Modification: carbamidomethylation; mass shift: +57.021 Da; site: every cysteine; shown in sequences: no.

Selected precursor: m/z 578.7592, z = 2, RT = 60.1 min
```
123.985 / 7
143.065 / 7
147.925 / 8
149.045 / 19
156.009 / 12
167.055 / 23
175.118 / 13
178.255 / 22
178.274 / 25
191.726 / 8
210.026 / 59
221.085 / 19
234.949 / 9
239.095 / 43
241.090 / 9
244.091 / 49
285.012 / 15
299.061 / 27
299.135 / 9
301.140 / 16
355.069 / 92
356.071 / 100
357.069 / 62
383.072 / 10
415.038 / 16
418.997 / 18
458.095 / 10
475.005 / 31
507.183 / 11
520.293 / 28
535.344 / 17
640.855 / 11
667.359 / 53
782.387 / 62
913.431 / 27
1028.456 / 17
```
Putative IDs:
1) AGDMDFTMIR (confidence 0.99)
Modified residues: none
Elemental formula: C48H77N13O16S2
Precursor error: -1.2 ppm
Explained intensity: 26%
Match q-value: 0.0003
Protein's organism: Mus musculus
Measured neutral mass: 1155.504 Da
What each peak is: 782.387 y6, 667.359 y5, 244.091 b3, 520.293 y4, 913.431 y7, 1028.456 y8, 175.118 y1

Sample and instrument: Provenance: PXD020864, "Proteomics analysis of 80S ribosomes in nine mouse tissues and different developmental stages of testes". Sample species: Mus musculus. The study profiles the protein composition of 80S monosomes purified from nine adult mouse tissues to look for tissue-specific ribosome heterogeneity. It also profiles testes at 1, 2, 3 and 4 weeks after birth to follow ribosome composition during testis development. Proteins were subjected to digestion with trypsin. Mass spectrometer Orbitrap Fusion Lumos, fragmentation HCD.